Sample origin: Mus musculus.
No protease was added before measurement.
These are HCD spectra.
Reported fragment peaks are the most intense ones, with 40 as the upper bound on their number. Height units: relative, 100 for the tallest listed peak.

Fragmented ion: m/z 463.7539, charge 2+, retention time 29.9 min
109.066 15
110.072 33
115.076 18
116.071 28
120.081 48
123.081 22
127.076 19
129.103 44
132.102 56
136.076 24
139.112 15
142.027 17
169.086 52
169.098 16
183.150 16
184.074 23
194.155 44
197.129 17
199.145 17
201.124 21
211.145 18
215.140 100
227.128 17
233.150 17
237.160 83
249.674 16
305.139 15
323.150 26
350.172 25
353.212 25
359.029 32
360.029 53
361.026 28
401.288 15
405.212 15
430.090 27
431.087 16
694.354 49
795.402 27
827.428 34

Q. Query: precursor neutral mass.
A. In daltons, 925.493, from (m/z − 1.00728) × 2.

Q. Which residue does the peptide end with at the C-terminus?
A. Residue: leucine or isoleucine (L/I).

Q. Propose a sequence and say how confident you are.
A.
1) VPRPEDTL: 0.95

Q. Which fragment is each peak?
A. y(1) (132.102); y(2) (233.150); y(7) (827.428); b(2) (197.129); b(6) (694.354); b(7) (795.402); y(2)-18 (215.140); y(7)-18^2 (405.212)

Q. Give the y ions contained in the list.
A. y1, y2 and y7.